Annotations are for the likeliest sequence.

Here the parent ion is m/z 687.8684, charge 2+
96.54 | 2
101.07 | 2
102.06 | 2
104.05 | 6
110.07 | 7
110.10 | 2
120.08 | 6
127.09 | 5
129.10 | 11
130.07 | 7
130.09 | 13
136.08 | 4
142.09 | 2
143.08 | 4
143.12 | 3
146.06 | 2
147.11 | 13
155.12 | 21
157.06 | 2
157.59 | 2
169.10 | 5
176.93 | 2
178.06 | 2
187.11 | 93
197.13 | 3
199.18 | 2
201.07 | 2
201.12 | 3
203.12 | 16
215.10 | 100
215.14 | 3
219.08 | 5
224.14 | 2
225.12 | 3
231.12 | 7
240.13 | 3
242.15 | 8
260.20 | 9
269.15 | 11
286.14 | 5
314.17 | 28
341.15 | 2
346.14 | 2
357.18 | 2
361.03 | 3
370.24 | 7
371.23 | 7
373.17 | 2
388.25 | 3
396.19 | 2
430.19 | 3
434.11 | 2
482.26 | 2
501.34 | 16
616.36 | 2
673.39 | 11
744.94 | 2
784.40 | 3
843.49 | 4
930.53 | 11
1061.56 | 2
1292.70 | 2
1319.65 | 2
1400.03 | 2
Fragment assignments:
- imm. Q, 101.07
- imm. M, 104.05
- y1-18, 129.10
- y1-17, 130.09
- y1, 147.11
- a2, 187.11
- int MS-18, 201.07
- int VM-28, 203.12
- b2, 215.10
- int MS, 219.08
- int VM, 231.12
- int IQ, 242.15
- y2, 260.20
- int LGD, 286.14
- b3, 314.17
- int DIQ, 357.18
- y3-18, 370.24
- y3-17, 371.23
- y3, 388.25
- y4, 501.34
- y5, 616.36
- y6, 673.39
- y8, 843.49
- y9, 930.53
- y10, 1061.56
Interpretation: DVVMSGLGDIQIK
Certainty: 0.99
Competing matches: nothing close
Formula: C59H103N15O20S
Error: -0.1 ppm
Share of listed intensity explained: 73%
Bond coverage: 10 of 12
Protein: Oligopeptide-binding protein oppA (oppA, A0A0B6AJB9)
Measured neutral mass: 1373.722 Da

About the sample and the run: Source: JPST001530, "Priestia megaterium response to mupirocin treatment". This one is from Priestia megaterium NBRC 15308 = ATCC 14581. The sample: strain: NBRC 15308 (ATCC 14581). The proteins were cleaved with trypsin. These spectra were measured on Q Exactive.